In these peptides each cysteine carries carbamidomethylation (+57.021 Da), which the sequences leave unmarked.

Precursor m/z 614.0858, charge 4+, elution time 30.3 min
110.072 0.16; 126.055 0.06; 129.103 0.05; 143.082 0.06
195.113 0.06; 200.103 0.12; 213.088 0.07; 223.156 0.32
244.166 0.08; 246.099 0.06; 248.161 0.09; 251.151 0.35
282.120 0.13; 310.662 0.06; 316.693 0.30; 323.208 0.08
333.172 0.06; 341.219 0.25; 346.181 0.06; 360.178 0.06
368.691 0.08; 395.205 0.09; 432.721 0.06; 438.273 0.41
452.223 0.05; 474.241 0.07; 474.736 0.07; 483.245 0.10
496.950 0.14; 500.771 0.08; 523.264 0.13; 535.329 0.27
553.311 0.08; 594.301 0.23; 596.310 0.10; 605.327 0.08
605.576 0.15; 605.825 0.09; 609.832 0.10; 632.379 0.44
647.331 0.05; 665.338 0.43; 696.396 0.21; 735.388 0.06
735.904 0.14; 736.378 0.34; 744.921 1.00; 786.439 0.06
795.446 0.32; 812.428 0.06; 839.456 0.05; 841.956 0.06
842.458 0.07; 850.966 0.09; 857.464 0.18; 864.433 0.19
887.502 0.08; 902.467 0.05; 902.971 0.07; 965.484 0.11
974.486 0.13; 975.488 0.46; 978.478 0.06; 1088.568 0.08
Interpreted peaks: 244.17 (y2) | 341.22 (y3) | 438.27 (y4) | 535.33 (y5) | 632.38 (y6) | 316.69 (y6++) | 887.50 (y9) | 696.40 (y14++) | 744.92 (y15++) | 496.95 (y15+++) | 795.45 (y16++) | 282.12 (b3) | 395.21 (b4) | 523.26 (b5) | 594.30 (b6) | 665.34 (b7) | 333.17 (b7++) | 736.38 (b8) | 368.69 (b8++) | 864.43 (b9) | 432.72 (b9++) | 965.48 (b10) | 483.25 (b10++) | 735.39 (b15++) | 129.10 (y1-H2O) | 323.21 (y3-H2O) | 786.44 (y16-H2O++) | 850.97 (y17-NH3++) | 647.33 (b7-H2O) | 360.18 (b8-NH3++) | 474.24 (b10-H2O++) | 474.74 (b10-NH3++) | 902.47 (b19-H2O++) | 609.83 (p-NH3++++) | 143.08 (internal-AA) | 195.11 (internal-PP) | 200.10 (internal-QA) | 223.16 (internal-HL-CO) | 251.15 (internal-HL) | 110.07 (imm. H) | 902.97 (b19-H2O++ iso1)
Likeliest peptide: GSHLQAAAQTPPRPGPPSAPPPPPK, probability 99%
Formula: C110H173N33O31
Calculated monoisotopic mass: 2452.2975 Da
Mass error: +6.7 ppm
Intensity explained: 76%
Precursor neutral mass: 2452.314 Da
Order not shown by the fragments: G1-H3, P12-G15, P17-A19, P24-K25

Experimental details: Sample source (organism): Homo sapiens. Fragmentation was carried out by HCD.